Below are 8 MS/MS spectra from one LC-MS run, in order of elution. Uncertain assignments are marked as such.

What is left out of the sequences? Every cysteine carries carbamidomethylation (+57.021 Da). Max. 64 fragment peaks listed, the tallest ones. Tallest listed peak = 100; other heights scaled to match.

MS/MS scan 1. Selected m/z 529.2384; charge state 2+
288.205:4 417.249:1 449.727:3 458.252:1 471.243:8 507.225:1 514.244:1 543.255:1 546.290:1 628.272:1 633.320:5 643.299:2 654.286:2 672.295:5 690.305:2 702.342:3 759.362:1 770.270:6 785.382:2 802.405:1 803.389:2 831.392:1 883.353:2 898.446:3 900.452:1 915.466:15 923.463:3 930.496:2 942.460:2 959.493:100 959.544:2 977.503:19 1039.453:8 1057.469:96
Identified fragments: 288.21 -> y2, 417.25 -> y3, 543.26 -> b5-H3PO4, 546.29 -> y4, 633.32 -> y5, 672.30 -> b6-H3PO4, 702.34 -> y6-H3PO4, 770.27 -> b6, 785.38 -> b7-H3PO4, 803.39 -> y7-H3PO4, 883.35 -> b7, 1057.47 -> prec
Candidates, best first:
- RTS[+79.9663]SEELR (leaning)
- RT[+79.9663]SSEELR (doubtful)
The peaks do not settle the modification site.

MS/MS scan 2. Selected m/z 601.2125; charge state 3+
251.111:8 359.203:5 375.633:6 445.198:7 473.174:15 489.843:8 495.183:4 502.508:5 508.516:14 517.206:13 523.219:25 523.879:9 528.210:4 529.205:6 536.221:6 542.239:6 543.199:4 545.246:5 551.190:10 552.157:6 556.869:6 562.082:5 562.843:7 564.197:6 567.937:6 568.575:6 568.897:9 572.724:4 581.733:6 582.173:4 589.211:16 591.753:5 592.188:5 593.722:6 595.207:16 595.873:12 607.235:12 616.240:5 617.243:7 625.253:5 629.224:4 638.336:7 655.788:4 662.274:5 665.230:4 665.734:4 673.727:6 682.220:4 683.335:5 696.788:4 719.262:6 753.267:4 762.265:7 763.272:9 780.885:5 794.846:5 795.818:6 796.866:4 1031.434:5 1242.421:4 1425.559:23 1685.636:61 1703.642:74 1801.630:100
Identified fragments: 359.20 -> y3, 473.17 -> b4, 508.52 -> y12+++, 529.21 -> y8-H3PO4++, 543.20 -> b9++, 572.72 -> y9-H3PO4++, 592.19 -> b10-NH3++, 595.21 -> prec-H2O+++, 616.24 -> y10-H3PO4++, 629.22 -> b6-H2O, 665.23 -> y10++, 665.73 -> y10++ M+1, 753.27 -> y12-H2O++, 762.27 -> y12++, 1242.42 -> y9, 1425.56 -> y12-H3PO4, 1801.63 -> prec
Candidates, best first:
- DYGHSSS[+79.9663]RDDY[+79.9663]PSR (tentative)
- DYGHSSSRDDY[+79.9663]PS[+79.9663]R (doubtful)
- DYGHSS[+79.9663]SRDDY[+79.9663]PSR (doubtful)
- DYGHS[+79.9663]SSRDDY[+79.9663]PSR (doubtful)
The peaks do not settle the modification site.

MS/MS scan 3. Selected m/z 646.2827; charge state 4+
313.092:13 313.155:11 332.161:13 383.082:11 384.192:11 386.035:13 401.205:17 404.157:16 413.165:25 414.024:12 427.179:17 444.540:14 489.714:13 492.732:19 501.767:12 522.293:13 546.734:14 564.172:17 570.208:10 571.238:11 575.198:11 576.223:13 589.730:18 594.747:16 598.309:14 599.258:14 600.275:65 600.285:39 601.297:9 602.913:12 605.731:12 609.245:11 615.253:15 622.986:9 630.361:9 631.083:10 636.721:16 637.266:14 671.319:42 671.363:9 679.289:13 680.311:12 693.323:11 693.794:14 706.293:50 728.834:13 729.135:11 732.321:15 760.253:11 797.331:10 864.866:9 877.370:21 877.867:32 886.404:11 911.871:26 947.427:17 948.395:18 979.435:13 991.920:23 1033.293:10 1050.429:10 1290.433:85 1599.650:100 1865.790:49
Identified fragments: 413.17 -> internal PEAD, 571.24 -> internal PESQE, 600.28 -> y4, 671.32 -> y5, 706.29 -> b5, 877.37 -> b15++, 877.87 -> b15++ M+1, 886.40 -> y8, 911.87 -> b16-H2O++, 991.92 -> b18++, 1050.43 -> b8, 1599.65 -> b13
Candidates, best first:
- YCRPESQEHPEADPGSAAPY[+79.9663]LK (fairly confident)

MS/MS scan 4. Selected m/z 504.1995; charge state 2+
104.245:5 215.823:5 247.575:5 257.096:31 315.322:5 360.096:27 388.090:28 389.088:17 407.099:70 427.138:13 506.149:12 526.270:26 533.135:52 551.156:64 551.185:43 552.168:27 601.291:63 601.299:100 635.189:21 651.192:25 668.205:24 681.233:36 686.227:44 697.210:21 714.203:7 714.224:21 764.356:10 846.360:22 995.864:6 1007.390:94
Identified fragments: 389.09 -> b2-H2O, 407.10 -> b2, 526.27 -> y4-H2O, 533.14 -> b4-H2O, 551.16 -> b4, 601.30 -> y5, 686.23 -> a5, 714.22 -> b5, 764.36 -> y6, 1007.39 -> prec
Candidates, best first:
- Y[+79.9663]YGSYFK (fairly confident)
- YY[+79.9663]GSYFK (doubtful)
The peaks do not settle the modification site.

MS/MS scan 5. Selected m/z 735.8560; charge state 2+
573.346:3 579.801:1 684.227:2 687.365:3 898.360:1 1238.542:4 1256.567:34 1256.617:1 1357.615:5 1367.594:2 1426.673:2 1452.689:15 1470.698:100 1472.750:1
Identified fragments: 573.35 -> y4, 684.23 -> internal PY[+79.9663]EVD, 898.36 -> b7, 1238.54 -> y9-H2O, 1256.57 -> y9, 1357.62 -> y10, 1470.70 -> prec
Candidates, best first:
- LTPY[+79.9663]EVDELRR (fairly confident)

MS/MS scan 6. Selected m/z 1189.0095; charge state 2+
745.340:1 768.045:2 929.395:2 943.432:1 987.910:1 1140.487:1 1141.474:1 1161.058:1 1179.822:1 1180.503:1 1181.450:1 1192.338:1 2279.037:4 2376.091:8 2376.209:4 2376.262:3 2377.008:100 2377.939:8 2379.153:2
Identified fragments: 745.34 -> b7, 929.40 -> y17++, 1180.50 -> prec-NH3++, 2377.01 -> prec
Candidates, best first:
- SPAYTPQNLDSESESGSS[+79.9663]IAEK (doubtful)
- SPAYTPQNLDSESESGS[+79.9663]SIAEK (doubtful)
- SPAYTPQNLDSESES[+79.9663]GSSIAEK (doubtful)
- SPAYTPQNLDSES[+79.9663]ESGSSIAEK (doubtful)
The peaks do not settle the modification site.

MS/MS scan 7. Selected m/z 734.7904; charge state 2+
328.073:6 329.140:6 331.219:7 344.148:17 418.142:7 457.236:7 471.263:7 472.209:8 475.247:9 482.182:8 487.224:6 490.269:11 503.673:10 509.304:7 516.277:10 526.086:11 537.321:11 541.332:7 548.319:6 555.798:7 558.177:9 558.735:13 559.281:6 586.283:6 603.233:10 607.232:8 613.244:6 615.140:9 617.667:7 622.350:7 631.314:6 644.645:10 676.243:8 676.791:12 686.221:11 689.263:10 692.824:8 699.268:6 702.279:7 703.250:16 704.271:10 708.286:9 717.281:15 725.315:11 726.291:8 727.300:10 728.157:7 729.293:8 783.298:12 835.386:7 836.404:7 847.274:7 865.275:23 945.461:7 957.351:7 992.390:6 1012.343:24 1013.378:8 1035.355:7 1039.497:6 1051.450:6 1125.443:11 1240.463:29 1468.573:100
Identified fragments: 344.15 -> b3, 457.24 -> b4, 586.28 -> b5-H2O, 676.24 -> y10-H2O++, 847.27 -> y6-H2O, 865.28 -> y6, 1012.34 -> y7, 1125.44 -> y8, 1240.46 -> y9, 1468.57 -> prec
Candidates, best first:
- VEDLFEY[+79.9663]EGCK (fairly confident)

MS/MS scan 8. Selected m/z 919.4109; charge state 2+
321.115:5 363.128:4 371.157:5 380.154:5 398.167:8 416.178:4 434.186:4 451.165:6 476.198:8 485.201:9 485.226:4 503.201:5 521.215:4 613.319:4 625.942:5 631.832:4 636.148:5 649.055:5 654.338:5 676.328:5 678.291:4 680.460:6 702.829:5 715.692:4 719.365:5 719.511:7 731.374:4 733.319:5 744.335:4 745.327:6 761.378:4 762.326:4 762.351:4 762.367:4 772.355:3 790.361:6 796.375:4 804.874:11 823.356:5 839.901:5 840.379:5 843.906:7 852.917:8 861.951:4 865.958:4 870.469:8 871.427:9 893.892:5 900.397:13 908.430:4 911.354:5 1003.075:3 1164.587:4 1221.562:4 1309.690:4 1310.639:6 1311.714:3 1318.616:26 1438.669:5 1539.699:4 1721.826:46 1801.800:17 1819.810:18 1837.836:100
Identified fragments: 416.18 -> b5-H2O, 434.19 -> b5, 503.20 -> b6-H2O, 521.22 -> b6, 702.83 -> y13++, 761.38 -> b16-H2O++, 762.33 -> b9, 804.87 -> b17-H3PO4++, 840.38 -> y16++, 1438.67 -> b15, 1539.70 -> b16
Candidates, best first:
- SATSSSPGSPLHSLETS[+79.9663]L (tentative)
- SATSSSPGSPLHSLET[+79.9663]SL (doubtful)
- SATSSSPGSPIHSLETS[+79.9663]L (doubtful)
- SATSSSPGSPLHS[+79.9663]LETSL (doubtful)

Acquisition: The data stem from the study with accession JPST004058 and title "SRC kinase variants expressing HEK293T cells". Source species: Homo sapiens. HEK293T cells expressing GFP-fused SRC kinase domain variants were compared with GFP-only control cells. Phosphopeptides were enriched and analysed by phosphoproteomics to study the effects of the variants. Sample conditions: strain: HEK293T; material: cell lysate; extract: TiO2 phosphopeptide enrichment. The peptides come from proteins digested with trypsin.